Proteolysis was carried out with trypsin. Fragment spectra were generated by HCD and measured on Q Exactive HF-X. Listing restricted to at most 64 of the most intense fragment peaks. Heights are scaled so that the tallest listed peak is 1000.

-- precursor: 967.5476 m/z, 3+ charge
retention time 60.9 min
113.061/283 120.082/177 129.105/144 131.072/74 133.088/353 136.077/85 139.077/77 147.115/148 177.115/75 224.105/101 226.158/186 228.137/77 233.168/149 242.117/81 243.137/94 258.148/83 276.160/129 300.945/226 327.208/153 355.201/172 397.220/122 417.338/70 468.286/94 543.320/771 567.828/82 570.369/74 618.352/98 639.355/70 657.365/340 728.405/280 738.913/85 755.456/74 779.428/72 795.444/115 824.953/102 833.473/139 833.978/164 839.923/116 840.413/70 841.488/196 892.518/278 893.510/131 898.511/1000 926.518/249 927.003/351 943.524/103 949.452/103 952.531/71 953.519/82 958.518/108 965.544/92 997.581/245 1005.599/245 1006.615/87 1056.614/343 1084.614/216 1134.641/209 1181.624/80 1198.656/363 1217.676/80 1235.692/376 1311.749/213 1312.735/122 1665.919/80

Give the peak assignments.
m/z 898.51: y9
m/z 543.32: y5
m/z 1235.69: b11
m/z 1198.66: y12
m/z 657.37: y6
m/z 728.41: y7
m/z 892.52: b8
m/z 1005.60: b9
m/z 997.58: y10
m/z 1084.61: y11
m/z 1311.75: y13
m/z 1134.64: b10
m/z 841.49: y8
m/z 226.16: int PK
m/z 355.20: int PSGI
m/z 833.98: y17++ isotope
m/z 147.12: y1
m/z 129.11: a2
m/z 833.47: y17++
m/z 276.16: y2
m/z 795.44: b15++
m/z 943.52: b18-H2O++
m/z 824.95: y17-NH3++
m/z 224.11: int PSG-H2O
m/z 618.35: b11++
m/z 243.14: int IE
m/z 468.29: int PSGIL
m/z 738.91: b14++
m/z 258.15: y2-H2O
m/z 567.83: b10++
m/z 242.12: int PSG
m/z 1665.92: y17
m/z 1181.62: y12-NH3
m/z 1217.68: b11-H2O
m/z 228.14: int LN
m/z 779.43: b7
m/z 952.53: b18++
m/z 639.36: y6-H2O

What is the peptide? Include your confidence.
VGNPKPWIIETPSGILNSVGLANPGIEK (confident)

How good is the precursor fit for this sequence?
Taking 967.5342 as the calculated m/z, the error equals +13.9 ppm.

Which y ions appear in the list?
y1, y2, y5, y6, y7, y8, y9, y10, y11, y12, y13 and y17.